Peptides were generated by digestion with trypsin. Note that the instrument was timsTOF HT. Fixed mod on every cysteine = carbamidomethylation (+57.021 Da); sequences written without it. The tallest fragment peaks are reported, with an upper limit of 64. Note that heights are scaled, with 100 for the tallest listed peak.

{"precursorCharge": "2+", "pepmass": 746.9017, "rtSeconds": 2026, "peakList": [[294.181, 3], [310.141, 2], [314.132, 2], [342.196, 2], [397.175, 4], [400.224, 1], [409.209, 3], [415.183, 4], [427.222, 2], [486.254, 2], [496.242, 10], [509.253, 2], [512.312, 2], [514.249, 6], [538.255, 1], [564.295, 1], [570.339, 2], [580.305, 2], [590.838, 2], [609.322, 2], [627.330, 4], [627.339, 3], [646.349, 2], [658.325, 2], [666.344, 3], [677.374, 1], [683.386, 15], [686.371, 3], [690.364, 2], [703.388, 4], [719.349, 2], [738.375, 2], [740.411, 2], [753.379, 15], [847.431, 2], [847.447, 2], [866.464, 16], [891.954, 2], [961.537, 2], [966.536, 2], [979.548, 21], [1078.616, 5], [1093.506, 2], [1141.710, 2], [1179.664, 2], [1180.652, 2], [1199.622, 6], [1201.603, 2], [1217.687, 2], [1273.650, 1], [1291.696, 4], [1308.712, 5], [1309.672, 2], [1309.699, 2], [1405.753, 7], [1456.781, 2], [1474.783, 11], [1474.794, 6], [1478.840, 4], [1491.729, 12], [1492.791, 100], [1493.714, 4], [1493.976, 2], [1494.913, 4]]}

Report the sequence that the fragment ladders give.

The precursor appears at m/z 746.9017 with charge 2+; its neutral mass is 1491.789 Da.

In the y series, reading runs from the C-terminus and begins at water plus a proton (19.018):
y2 294.181: +275.163 = maybe F + K; order not shown
y3 409.209: +115.028 = D
y4 538.255: +129.046 = E
y5 666.344: +128.089 = K
y6 753.379: +87.035 = S
y7 866.464: +113.085 = L/I
y8 979.548: +113.084 = L/I
y9 1078.616: +99.068 = V
y10 1179.664: +101.048 = T
y11 1308.712: +129.048 = E
y12 1405.753: +97.041 = P
Whole peptide (MH+) minus the last y ion: 87.04 = S

b ladder, read from the N-terminal end, beginning with a proton (1.007):
b(n) 314.132: +313.125 = a gap, not read here
b(n) 415.183: +101.051 = T
b(n) 514.249: +99.066 = V
b(n) 627.339: +113.090 = L/I
b(n) 740.411: +113.072 = L/I
b(n) 1199.622: +459.211 = a gap, not read here
Taking water and the last b ion from MH+ leaves 275.16 = maybe F + K; order not shown

What the steps support is SPETVLLSKED<275.163>; they leave the rest open. Any L could be I.

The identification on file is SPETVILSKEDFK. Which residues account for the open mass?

275.163 Da is FK, whose residues add up to 275.163.
The whole peptide comes to 1491.782 Da, against 1491.789 measured.

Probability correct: 99%
Annotation:
294.181 y_2
409.209 y_3
538.255 y_4
666.344 y_5
753.379 y_6
866.464 y_7
979.548 y_8
1078.616 y_9
1179.664 y_10
1308.712 y_11
1405.753 y_12
703.388 y_12^2
314.132 b_3
415.183 b_4
514.249 b_5
627.339 b_6
740.411 b_7
1199.622 b_11
961.537 y_8-H2O
1291.696 y_11-NH3
646.349 y_11-NH3^2
397.175 b_4-H2O
496.242 b_5-H2O
609.322 b_6-H2O
486.254 a_5
738.375 parent-NH3^2
1492.791 parent
427.222 internal PETV